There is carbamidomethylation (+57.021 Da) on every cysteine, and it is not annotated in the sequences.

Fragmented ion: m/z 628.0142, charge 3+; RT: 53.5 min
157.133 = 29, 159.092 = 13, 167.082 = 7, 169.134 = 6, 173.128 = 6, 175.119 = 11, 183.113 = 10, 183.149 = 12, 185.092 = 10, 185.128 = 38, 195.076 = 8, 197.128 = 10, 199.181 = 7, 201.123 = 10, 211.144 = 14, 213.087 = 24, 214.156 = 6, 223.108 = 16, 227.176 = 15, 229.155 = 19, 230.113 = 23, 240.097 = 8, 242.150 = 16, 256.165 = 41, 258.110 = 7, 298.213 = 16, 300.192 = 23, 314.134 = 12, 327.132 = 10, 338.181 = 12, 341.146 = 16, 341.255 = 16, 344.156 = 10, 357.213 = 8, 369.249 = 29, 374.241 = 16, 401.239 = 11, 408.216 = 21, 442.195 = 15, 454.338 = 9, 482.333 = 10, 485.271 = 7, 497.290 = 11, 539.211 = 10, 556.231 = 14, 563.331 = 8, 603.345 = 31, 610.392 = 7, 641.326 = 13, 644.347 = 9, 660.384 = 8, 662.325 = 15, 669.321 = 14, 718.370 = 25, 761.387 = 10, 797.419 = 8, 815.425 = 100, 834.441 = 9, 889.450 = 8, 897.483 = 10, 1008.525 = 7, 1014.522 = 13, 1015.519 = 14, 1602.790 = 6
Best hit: LAALLQETQVPDTQNLK 99%
Mods: none
Formula: C82H140N22O28
Theoretical neutral mass: 1881.0207 Da
Precursor mass error: +0.0 ppm
Cleavages seen: 9 of 16
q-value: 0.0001
Protein's organism: Madurella mycetomatis
Precursor neutral mass: 1881.021 Da
What each peak is: {"a2": 157.133, "b2": 185.128, "b3": 256.165, "int(ALL)": 298.213, "int(PDT)": 314.134, "a4": 341.255, "int(TQN)": 344.156, "y3-17": 357.213, "b4": 369.249, "y3": 374.241, "y7(2+)": 408.216, "int(PDTQ)": 442.195, "a5": 454.338, "b5": 482.333, "y4-17": 485.271, "int(PDTQN)": 556.231, "y5": 603.345, "b6": 610.392, "int(PDTQNL)": 669.321, "y6": 718.370, "y7-18": 797.419, "y7": 815.425}

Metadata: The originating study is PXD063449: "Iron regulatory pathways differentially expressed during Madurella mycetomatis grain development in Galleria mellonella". In terms of species, the sample is from Madurella mycetomatis. Recorded for this sample: strain: MM55; material: mycelia; treatment: iron limitation; time: 7 days; medium: iron-deplete yeast nitrogen base with glucose and glutamine, pH 6.5; extract: SDS lysate, FASP tryptic digest. Peptides were generated by digestion with trypsin. These are HCD spectra acquired on Q Exactive.